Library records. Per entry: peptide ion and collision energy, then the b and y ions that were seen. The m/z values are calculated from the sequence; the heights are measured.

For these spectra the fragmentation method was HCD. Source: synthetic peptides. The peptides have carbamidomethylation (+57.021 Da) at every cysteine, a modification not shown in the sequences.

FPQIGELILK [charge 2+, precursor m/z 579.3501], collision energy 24
147.113 60 y1
245.128 110 b2
260.197 70 y2
373.187 60 b3
373.281 20 y3
457.289 80 y8++
486.271 90 b4
486.365 30 y4
505.816 999 y9++
615.408 10 y5
672.429 250 y6
785.419 30 b7
785.513 160 y7
898.503 50 b8
913.572 190 y8
1010.624 40 y9
1011.587 30 b9

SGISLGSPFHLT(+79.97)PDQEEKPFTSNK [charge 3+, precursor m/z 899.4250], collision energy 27
145.061 20 b2
147.113 60 y1
258.145 230 b3
345.177 280 b4
348.188 30 y3
458.261 100 b5
515.282 40 b6
596.304 50 y5
602.314 70 b7
604.301 130 y10++
693.357 300 y6
710.341 480 y12++
800.848 30 y13++
821.452 70 y7
846.436 30 b9
857.390 100 y14++
873.890 30 b16++
925.920 60 y15++
950.494 70 y8
1047.980 390 y17++
1079.537 50 y9
1091.496 170 y18++
1096.579 60 b11
1120.007 999 y19++
1176.549 220 y20++
1207.595 70 y10
1220.065 490 y21++
1275.581 40 b23++
1276.607 50 y22++
1277.593 60 b12
1419.675 120 y12
1489.672 50 b14

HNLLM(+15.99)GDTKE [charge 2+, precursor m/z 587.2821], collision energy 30
148.060 100 y1
252.109 999 b2
276.155 470 y2
313.160 40 b5++
365.193 420 b3
377.203 909 y3
449.708 90 b8++
478.277 430 b4
492.230 40 y4
513.755 110 b9++
549.251 230 y5
625.313 310 b5
682.334 70 b6
696.287 220 y6
797.361 959 b7
809.371 260 y7
898.409 559 b8
922.455 410 y8
1026.504 50 b9
1036.498 490 y9

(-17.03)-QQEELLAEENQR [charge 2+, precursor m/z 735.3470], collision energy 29
175.119 40 y1
240.098 250 b2
303.178 30 y2
369.140 310 b3
417.220 130 y3
498.183 789 b4
546.263 240 y4
611.267 400 b5
675.306 460 y5
724.351 110 b6
746.343 999 y6
795.388 20 b7
859.427 599 y7
972.511 180 y8
1101.553 40 y9
1230.596 10 y10

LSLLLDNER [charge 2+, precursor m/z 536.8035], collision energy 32
175.119 90 y1
201.123 280 b2
304.162 20 y2
314.207 190 b3
323.661 10 y5++
380.203 30 y6++
418.204 220 y3
427.292 60 b4
436.745 20 y7++
533.231 430 y4
646.315 999 y5
759.400 639 y6
872.484 320 y7
959.516 270 y8

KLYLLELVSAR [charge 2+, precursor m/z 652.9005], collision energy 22
175.119 139 y1
242.186 430 b2
246.156 101 y2
333.188 278 y3
405.250 228 b3
432.257 190 y4
518.334 354 b4
532.311 51 y9++
545.341 291 y5
588.853 114 y10++
631.418 455 b5
674.383 708 y6
760.460 177 b6
787.467 645 y7
873.544 139 b7
900.551 430 y8
972.613 228 b8
1063.615 999 y9
1176.699 771 y10

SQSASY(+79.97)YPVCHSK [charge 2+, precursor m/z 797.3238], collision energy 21
216.098 490 b2
234.145 90 y2
303.130 180 b3
374.167 170 b4
461.199 90 b5
531.234 290 y4
610.744 60 y9++
646.263 180 y10++
689.779 999 y11++
704.229 190 b6
727.356 709 y6
867.292 320 b7
890.419 539 y7
1063.413 160 b9
1133.449 190 y8
1220.481 539 y9
1291.518 280 y10
1360.503 120 b11
1378.550 450 y11

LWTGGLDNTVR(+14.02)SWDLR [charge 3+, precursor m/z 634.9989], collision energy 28
288.203 260 y2
300.171 130 b2
401.218 10 b3
580.812 60 y9++
638.326 30 y10++
694.868 20 y11++
723.378 60 y12++
751.889 280 y13++
802.413 999 y14++
895.453 80 y15++

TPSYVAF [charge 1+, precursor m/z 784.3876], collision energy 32
199.108 599 b2
237.123 150 y2
286.140 629 b3
449.203 999 b4
548.271 450 b5
619.309 180 b6

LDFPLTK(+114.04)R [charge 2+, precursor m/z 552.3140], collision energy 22
175.119 30 y1
229.118 180 b2
364.724 390 y5++
376.187 270 b3
417.257 40 y2
438.259 999 y6++
473.239 30 b4
495.772 80 y7++
518.305 80 y3
586.324 20 b5
631.389 90 y4
687.371 10 b6
728.441 959 y5
875.510 130 y6
929.509 20 b7
990.537 60 y7